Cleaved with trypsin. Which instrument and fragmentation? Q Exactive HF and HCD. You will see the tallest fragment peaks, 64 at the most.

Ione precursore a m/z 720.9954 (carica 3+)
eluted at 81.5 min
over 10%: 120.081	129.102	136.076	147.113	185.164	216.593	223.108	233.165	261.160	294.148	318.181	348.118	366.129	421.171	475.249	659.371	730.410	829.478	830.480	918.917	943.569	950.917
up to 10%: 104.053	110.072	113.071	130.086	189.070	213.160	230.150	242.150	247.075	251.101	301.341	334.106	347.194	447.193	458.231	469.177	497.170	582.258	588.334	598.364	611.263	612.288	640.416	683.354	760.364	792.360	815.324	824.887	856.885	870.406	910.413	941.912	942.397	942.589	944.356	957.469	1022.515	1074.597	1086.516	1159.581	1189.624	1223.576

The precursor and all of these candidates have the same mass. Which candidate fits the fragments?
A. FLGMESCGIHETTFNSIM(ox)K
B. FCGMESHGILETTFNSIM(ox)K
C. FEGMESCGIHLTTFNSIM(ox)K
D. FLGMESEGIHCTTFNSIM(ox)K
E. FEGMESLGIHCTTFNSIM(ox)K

Option A: FLGMESCGIHETTFNSIM(ox)K. Matched b and y ions stand at 11 for A, 4 for B, 3 for C, 8 for D and 3 for E.

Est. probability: 99%
Assignments: 120.081 [immonium F]; 233.165 [a2]; 918.917 [y17-CH4SO++]; 950.917 [y17++]; 261.160 [b2]; 294.148 [y2]; 318.181 [b3]; 147.113 [y1]; 129.102 [y1-H2O]; 104.053 [immonium M]; 1223.576 [y10]; 792.360 [y14++]; 1159.581 [y10-CH4SO]; 230.150 [y2-CH4SO]; 856.885 [y15++]; 1086.516 [y9]; 110.072 [immonium H]; 130.086 [y1-NH3]; 1022.515 [y9-CH4SO]; 957.469 [y8]; 760.364 [y14-CH4SO++]; 612.288 [y10++]; 824.887 [y15-CH4SO++]; 941.912 [y17-H2O++]; 942.397 [y17-NH3++]